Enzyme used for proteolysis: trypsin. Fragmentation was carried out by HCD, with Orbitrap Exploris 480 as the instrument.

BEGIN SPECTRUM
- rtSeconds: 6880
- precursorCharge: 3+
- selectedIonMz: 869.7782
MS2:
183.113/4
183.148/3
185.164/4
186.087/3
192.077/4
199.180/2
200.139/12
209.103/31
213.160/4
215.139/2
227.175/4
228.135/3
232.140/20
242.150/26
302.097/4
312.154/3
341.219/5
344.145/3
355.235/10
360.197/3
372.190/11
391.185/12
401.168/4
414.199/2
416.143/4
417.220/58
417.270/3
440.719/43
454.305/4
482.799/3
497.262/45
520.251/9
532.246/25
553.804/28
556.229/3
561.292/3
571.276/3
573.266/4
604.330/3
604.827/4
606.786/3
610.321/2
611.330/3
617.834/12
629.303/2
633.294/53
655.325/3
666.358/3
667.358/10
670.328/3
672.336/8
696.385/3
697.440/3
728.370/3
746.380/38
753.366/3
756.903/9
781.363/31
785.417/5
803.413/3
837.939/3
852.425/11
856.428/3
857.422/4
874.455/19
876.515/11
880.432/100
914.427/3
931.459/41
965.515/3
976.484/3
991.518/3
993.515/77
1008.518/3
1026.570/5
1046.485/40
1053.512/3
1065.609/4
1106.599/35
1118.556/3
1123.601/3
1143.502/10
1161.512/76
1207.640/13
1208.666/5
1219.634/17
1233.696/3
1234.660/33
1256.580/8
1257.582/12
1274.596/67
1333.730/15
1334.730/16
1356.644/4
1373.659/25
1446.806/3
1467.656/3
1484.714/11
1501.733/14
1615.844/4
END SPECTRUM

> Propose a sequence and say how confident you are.
1) AHPDVFNVLLQVLDDGQLTDGQGR [99%]

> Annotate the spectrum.
b8 at 880.432 | b9 at 993.515 | y11 at 1161.512 | y12 at 1274.596 | y4 at 417.220 | y6 at 633.294 | b9++ at 497.262 | b8++ at 440.719 | y9 at 931.459 | y10 at 1046.485 | y7 at 746.380 | b10 at 1106.599 | b11 at 1234.660 | b2 at 209.103 | b7 at 781.363 | b10++ at 553.804 | LQ internal at 242.150 | y13 at 1373.659 | y5 at 532.246 | y2 at 232.140 | b12 isotope at 1334.730 | b12 at 1333.730 | y14 at 1501.733 | b7++ at 391.185 | QV-CO internal at 200.139 | b11++ at 617.834 | y12-NH3 at 1257.582 | y11-H2O at 1143.502 | LLQ internal at 355.235 | b5 at 520.251 | PDVFNV internal at 672.336 | y12-H2O at 1256.580 | LQV internal at 341.219 | LL internal at 227.175 | LDDG internal at 401.168 | VL internal at 213.160 | VLLQ internal at 454.305 | y13-NH3 at 1356.644 | PDVFN internal at 573.266 | VL-CO internal at 185.164 | DDGQ internal at 416.143 | a9 at 965.515 | a7 at 753.366 | b13 at 1446.806 | y9-NH3 at 914.427 | y7-H2O at 728.370 | GQ internal at 186.087 | LDD internal at 344.145 | y8-H2O at 856.428 | b9-NH3 at 976.484 | PDV internal at 312.154 | y3 at 360.197 | QV internal at 228.135 | DGQL internal at 414.199 | LL-CO internal at 199.180 | LT internal at 215.139